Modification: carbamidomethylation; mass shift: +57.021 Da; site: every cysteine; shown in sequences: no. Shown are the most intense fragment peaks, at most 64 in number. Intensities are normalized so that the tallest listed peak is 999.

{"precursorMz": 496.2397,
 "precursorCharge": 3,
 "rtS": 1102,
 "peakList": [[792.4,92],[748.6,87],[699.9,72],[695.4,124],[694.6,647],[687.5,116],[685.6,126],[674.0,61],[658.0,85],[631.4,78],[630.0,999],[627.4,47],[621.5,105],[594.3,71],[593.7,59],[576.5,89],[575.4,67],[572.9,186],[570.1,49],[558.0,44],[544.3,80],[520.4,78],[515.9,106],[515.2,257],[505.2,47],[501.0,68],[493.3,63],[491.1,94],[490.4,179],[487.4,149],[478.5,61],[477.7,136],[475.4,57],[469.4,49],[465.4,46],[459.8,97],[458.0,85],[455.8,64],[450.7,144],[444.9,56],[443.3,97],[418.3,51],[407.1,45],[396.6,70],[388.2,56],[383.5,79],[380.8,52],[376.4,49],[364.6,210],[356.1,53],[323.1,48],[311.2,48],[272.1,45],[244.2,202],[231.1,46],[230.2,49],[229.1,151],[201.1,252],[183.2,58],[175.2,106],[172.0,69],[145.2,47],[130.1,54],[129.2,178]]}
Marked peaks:
y1 +R: 175.2
y6: 687.5
y8(2+) +GR: 450.7
y9(2+) +E: 515.2
y10(2+) +D: 572.9
y11(2+) +N: 630.0
y12(2+) +E: 694.6
b2 +VE: 229.1
a2: 201.1
Match: VENDEGRPVANMR (prob. 99%)
Modifications: none; Formula: C59H99N21O22S; Precursor mass error: -1.4 ppm; Measured neutral mass: 1485.697 Da

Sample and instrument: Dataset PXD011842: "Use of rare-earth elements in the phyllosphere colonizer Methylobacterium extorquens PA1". Organism(s): Methylorubrum extorquens PA1. Sample details: strain: PA1; material: bacterial cells. Proteins were subjected to digestion with trypsin. Mass spectrometer Orbitrap Fusion, fragmentation HCD. Fragment masses are of low resolution, good to about 0.5 m/z.